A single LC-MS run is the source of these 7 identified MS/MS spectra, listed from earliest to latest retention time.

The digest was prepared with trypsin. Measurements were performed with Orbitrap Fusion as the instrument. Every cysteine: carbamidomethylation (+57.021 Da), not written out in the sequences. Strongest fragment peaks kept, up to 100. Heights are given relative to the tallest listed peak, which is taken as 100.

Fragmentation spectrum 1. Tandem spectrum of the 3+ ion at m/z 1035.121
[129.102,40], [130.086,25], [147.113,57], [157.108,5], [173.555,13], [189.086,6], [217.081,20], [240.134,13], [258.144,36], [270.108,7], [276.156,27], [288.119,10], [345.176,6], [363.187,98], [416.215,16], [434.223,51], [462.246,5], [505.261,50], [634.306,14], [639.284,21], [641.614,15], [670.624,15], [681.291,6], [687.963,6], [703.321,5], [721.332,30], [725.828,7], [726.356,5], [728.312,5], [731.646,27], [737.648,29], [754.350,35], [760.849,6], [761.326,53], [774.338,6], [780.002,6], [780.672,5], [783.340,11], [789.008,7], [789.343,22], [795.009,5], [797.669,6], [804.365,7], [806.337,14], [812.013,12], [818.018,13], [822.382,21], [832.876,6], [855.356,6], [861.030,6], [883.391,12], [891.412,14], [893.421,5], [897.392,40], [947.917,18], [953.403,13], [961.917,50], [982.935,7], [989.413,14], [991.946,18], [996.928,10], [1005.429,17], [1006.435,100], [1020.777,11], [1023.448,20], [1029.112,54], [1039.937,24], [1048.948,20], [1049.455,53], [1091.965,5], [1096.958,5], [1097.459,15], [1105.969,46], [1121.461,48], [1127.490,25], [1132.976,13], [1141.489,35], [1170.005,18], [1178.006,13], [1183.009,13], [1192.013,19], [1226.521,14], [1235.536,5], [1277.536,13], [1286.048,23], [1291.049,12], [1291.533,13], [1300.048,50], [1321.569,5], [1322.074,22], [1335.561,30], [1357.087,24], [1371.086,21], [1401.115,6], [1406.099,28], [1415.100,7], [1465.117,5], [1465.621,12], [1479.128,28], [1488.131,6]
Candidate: RGTFYEHDDRTAASGEESSNATSEAASEK - 99%
Ion assignments: 129.10 = y1-18, 130.09 = y1-17, 147.11 = y1, 189.09 = internal TS, 217.08 = internal ES, 258.14 = y2-18, 270.11 = internal SEA-18, 276.16 = y2, 288.12 = internal SEA, 345.18 = y3-18, 363.19 = y3, 416.22 = y4-18, 434.22 = y4, 462.25 = b4, 505.26 = y5, 634.31 = y6, 639.28 = b10^2, 681.29 = b11-17^2, 703.32 = y7-18, 721.33 = y7, 726.36 = a6, 754.35 = b6, 760.85 = b13^2, 783.34 = y16-18^2, 804.37 = b14^2, 822.38 = y8, 832.88 = b15^2, 891.41 = b7, 893.42 = y9, 897.39 = b16^2, 953.40 = b17-17^2, 961.92 = b17^2, 982.94 = y20-18^2, 989.41 = b8-17, 991.95 = y20^2, 996.93 = b18-17^2, 1005.43 = b18^2, 1006.44 = b8, 1029.11 = prec-18^3, 1039.94 = b19-18^2, 1048.95 = b19^2, 1049.46 = y21^2, 1096.96 = b20-18^2, 1097.46 = b20-17^2, 1105.97 = b20^2, 1121.46 = b9, 1132.98 = b21-17^2, 1141.49 = b21^2, 1183.01 = b22-18^2, 1192.01 = b22^2, 1226.52 = b23-18^2, 1235.54 = b23^2, 1291.05 = b24-18^2, 1291.53 = b24-17^2, 1300.05 = b24^2, 1321.57 = y25^2, 1335.56 = b25^2, 1371.09 = b26^2, 1406.10 = b27-17^2, 1465.12 = y28-18^2, 1465.62 = y28-17^2, 1479.13 = b28^2

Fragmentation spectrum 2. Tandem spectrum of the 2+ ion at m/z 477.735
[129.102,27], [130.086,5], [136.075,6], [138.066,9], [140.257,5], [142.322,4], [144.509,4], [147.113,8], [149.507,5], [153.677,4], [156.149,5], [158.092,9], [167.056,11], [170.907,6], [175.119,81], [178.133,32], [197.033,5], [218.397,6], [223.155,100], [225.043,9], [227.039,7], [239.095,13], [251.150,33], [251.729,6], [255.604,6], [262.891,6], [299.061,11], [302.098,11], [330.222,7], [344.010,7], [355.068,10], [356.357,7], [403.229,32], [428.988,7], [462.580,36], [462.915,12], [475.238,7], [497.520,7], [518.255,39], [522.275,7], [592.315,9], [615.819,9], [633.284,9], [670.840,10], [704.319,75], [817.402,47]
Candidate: HIADDLDR - 99%
Ion assignments: 158.09 = y1-17, 175.12 = y1, 223.16 = a2, 251.15 = b2, 302.10 = internal ADD, 403.23 = y3, 518.26 = y4, 633.28 = y5, 704.32 = y6, 817.40 = y7

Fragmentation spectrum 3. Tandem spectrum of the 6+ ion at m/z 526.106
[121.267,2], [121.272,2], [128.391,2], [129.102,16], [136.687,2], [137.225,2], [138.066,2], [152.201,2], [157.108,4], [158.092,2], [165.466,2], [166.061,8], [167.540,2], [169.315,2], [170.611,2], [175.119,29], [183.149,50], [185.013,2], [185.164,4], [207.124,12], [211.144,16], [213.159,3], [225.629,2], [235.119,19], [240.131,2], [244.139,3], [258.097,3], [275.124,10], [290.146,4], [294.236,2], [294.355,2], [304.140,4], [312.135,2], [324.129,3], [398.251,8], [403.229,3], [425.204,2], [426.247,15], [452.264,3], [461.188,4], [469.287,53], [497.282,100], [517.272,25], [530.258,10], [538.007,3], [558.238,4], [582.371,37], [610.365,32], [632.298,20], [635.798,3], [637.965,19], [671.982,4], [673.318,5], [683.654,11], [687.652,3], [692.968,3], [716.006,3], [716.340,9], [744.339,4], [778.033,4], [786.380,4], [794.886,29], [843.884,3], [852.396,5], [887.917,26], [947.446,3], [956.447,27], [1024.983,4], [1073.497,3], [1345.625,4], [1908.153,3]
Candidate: RPTAAIPIVSPHHADSRPANSSEKDNIDR - 99%
Ion assignments: 157.11 = y1-18, 158.09 = y1-17, 175.12 = y1, 183.15 = internal IP-28, 185.16 = internal IV-28, 207.12 = internal PH-28, 211.14 = internal IP, 213.16 = internal IV, 235.12 = internal PH, 244.14 = internal SR, 275.12 = internal HH, 290.15 = y2, 324.13 = internal HAD, 398.25 = a4, 403.23 = y3, 426.25 = b4, 461.19 = internal HHAD, 469.29 = a5, 497.28 = b5, 517.27 = y4, 530.26 = y14^3, 558.24 = internal PHHAD, 582.37 = a6, 610.37 = b6, 632.30 = y5, 637.97 = y17^3, 673.32 = y12^2, 683.65 = y18^3, 716.01 = y19^3, 778.03 = y21^3, 786.38 = y14-17^2, 794.89 = y14^2, 843.88 = y15-17^2, 852.40 = y15^2, 887.92 = y16^2, 947.45 = y17-18^2, 956.45 = y17^2, 1024.98 = y18^2, 1073.50 = y19^2, 1345.63 = y12

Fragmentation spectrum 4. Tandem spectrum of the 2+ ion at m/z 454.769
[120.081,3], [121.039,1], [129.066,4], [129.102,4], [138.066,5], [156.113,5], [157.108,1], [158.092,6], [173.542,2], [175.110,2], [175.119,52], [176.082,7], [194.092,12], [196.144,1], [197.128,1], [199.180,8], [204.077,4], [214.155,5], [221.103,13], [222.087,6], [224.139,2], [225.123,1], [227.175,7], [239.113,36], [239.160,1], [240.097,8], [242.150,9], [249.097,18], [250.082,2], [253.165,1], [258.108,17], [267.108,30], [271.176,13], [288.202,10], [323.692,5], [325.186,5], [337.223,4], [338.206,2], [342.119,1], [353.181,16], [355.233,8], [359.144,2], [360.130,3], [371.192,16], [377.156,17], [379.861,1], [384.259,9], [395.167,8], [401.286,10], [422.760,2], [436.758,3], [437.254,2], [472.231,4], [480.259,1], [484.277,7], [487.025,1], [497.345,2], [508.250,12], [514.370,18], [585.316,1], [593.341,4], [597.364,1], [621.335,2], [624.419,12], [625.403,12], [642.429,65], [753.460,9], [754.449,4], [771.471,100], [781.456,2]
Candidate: HEQLLIR - 99%
Ion assignments: 157.11 = y1-18, 158.09 = y1-17, 175.12 = y1, 199.18 = internal LL-28, 214.16 = internal QL-28, 227.18 = internal LL, 239.11 = a2, 240.10 = internal EQ-18, 242.15 = internal QL, 249.10 = b2-18, 258.11 = internal EQ, 267.11 = b2, 271.18 = y2-17, 288.20 = y2, 353.18 = internal EQL-18, 355.23 = internal QLL, 371.19 = internal EQL, 377.16 = b3-18, 384.26 = y3-17, 395.17 = b3, 401.29 = y3, 480.26 = a4, 484.28 = internal EQLL, 497.35 = y4-17, 508.25 = b4, 514.37 = y4, 593.34 = a5, 621.34 = b5, 625.40 = y5-17, 642.43 = y5, 753.46 = y6-18, 754.45 = y6-17, 771.47 = y6

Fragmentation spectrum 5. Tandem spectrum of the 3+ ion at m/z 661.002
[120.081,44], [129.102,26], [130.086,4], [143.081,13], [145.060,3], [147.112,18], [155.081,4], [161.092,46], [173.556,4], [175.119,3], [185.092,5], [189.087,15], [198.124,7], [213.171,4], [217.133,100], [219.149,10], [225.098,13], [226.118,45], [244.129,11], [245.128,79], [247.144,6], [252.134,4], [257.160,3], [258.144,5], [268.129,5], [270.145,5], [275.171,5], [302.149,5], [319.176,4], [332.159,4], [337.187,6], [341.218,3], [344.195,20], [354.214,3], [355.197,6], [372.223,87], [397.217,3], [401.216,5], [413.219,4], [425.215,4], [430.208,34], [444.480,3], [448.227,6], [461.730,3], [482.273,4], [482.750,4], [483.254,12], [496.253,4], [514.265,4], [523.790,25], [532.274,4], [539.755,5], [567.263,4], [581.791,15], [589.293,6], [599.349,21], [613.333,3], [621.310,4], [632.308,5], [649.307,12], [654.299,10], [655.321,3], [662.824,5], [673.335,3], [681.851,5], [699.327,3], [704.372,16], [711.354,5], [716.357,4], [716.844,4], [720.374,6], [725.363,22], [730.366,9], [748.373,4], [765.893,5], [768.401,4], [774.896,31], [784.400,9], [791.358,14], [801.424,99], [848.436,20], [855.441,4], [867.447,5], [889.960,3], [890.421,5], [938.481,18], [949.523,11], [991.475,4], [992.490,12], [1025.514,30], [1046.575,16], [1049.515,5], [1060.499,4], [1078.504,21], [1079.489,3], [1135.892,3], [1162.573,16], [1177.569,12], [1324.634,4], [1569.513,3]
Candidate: TSPFVSTVHSHPGFQPQK - 99%
Ion assignments: 120.08 = F immonium, 129.10 = y1-18, 130.09 = y1-17, 147.11 = y1, 155.08 = internal PG, 161.09 = a2, 185.09 = internal SP, 189.09 = b2, 198.12 = internal QP-28, 217.13 = internal PF-28, 219.15 = internal FV-28, 225.10 = internal HS, 226.12 = internal QP, 245.13 = internal PF, 247.14 = internal FV, 257.16 = y2-18, 258.14 = a3, 268.13 = b3-18, 275.17 = y2, 302.15 = internal PGF, 332.16 = internal SPF, 344.20 = internal PFV, 354.21 = y3-18, 355.20 = y3-17, 372.22 = y3, 401.22 = y7^2, 425.22 = internal STVH, 430.21 = internal PGFQ, 482.27 = y4-18, 483.25 = y4-17, 514.27 = b5-18, 532.27 = b5, 581.79 = y10^2, 655.32 = prec-17^3, 673.34 = y12-17^2, 681.85 = y12^2, 704.37 = y6, 716.36 = y13-18^2, 716.84 = y13-17^2, 725.36 = y13^2, 765.89 = y14-18^2, 774.90 = y14^2, 784.40 = y7-17, 801.42 = y7, 848.44 = y15^2, 938.48 = y8, 1025.51 = y9, 1162.57 = y10

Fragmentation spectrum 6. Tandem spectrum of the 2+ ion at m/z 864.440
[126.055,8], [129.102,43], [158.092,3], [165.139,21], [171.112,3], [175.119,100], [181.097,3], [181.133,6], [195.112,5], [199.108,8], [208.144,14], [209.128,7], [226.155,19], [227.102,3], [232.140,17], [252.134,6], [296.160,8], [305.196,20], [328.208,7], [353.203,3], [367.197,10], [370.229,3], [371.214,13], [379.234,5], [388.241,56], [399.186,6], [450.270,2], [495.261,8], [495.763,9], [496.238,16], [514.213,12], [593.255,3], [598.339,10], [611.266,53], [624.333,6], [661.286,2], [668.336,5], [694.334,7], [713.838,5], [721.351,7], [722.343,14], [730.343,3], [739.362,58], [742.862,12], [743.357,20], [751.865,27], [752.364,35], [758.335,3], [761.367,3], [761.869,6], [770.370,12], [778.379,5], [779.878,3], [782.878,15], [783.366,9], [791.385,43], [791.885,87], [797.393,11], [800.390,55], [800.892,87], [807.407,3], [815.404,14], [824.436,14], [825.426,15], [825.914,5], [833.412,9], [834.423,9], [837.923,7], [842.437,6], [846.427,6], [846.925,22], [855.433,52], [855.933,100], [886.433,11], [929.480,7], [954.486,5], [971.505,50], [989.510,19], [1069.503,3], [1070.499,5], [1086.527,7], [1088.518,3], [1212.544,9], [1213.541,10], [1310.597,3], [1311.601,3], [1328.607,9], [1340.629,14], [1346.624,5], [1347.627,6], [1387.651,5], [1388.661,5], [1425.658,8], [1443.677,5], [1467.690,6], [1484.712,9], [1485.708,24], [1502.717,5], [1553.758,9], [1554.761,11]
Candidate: KPPTAEDFPELDGRR - 99%
Ion assignments: 158.09 = y1-17, 171.11 = internal PT-28, 175.12 = y1, 181.10 = internal PT-18, 195.11 = internal PP, 199.11 = internal PT, 208.14 = b2-18, 209.13 = b2-17, 226.16 = b2, 227.10 = internal PE, 296.16 = internal PPT, 305.20 = b3-18, 367.20 = internal PPTA, 370.23 = y3-18, 371.21 = y3-17, 388.24 = y3, 399.19 = internal PTAE, 495.26 = y8^2, 495.76 = y8^2 13C, 496.24 = internal PPTAE, 514.21 = internal PTAED, 598.34 = y5-18, 611.27 = internal PPTAED, 624.33 = b6, 661.29 = internal PTAEDF, 668.34 = internal PELDGR, 694.33 = y12-18^2, 721.35 = b7-18, 739.36 = b7, 742.86 = y13-18^2, 743.36 = y13-17^2, 751.87 = y13^2, 752.36 = y13^2 13C, 791.39 = y14-18^2, 791.89 = y14-17^2, 800.39 = y14^2, 800.89 = y14^2 13C, 824.44 = y7-18, 825.43 = y7-17, 855.43 = prec-18^2, 855.93 = prec-18^2 13C, 886.43 = b8, 971.51 = y8-18, 989.51 = y8, 1086.53 = y9-18, 1340.63 = b12, 1387.65 = y12-18, 1388.66 = y12-18 13C, 1484.71 = y13-18, 1502.72 = y13, 1553.76 = b14, 1554.76 = b14 13C

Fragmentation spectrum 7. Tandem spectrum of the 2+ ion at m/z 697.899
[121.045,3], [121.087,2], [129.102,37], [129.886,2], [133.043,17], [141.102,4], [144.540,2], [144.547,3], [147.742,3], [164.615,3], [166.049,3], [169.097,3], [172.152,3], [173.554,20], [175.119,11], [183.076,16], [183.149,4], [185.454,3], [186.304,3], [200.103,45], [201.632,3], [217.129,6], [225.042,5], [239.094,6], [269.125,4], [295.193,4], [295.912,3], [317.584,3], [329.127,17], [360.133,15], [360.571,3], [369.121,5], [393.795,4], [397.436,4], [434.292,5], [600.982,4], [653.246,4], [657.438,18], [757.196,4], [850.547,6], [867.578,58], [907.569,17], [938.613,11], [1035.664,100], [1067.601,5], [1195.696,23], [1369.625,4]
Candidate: AQCPAPIGLALRK - 90%
Ion assignments: 129.10 = y1-18, 133.04 = C(cam) immonium, 141.10 = internal PA-28, 169.10 = internal PA, 183.08 = b2-17, 200.10 = b2, 329.13 = internal CPA, 360.13 = b3, 434.29 = y8^2, 657.44 = y6, 850.55 = y8-17, 867.58 = y8, 938.61 = y9, 1035.66 = y10, 1195.70 = y11